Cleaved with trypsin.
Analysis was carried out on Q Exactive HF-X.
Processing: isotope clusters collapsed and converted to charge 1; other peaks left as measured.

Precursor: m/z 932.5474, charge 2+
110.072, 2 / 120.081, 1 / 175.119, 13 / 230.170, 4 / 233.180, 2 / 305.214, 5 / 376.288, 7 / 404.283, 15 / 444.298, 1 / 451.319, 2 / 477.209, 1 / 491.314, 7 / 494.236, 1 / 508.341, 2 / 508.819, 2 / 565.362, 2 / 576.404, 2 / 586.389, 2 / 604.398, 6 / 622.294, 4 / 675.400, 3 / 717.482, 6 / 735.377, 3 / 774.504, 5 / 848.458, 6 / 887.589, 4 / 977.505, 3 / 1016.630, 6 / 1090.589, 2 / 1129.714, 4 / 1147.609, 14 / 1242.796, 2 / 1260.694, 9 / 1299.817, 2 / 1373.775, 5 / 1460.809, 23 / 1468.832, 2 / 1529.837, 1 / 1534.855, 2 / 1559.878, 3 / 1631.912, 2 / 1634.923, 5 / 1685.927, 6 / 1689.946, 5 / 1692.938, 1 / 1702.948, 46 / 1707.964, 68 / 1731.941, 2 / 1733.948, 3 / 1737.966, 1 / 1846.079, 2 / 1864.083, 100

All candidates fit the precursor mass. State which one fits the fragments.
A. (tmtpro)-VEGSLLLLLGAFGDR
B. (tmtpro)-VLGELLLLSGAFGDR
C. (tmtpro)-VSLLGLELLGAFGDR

(tmtpro)-VSLLGLELLGAFGDR, choice C. Count of matched b and y ions: 12 for A, 8 for B and 21 for C.

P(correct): 0.99
Peak assignments:
y1+	175.12
y4+	494.24
y6+	622.29
y7+	735.38
y8+	848.46
y9+	977.51
y10+	1090.59
y11+	1147.61
y12+	1260.69
y13+	1373.78
y14+	1460.81
b1+	404.28
b2+	491.31
b3+	604.40
b4+	717.48
b5+	774.50
b6+	887.59
b7+	1016.63
b8+	1129.71
b9+	1242.80
b10+	1299.82
y4-NH3+	477.21
b3-H2O+	586.39
a1+	376.29
a3+	576.40
p+	1864.08
Imm-F	120.08
whole tag	305.21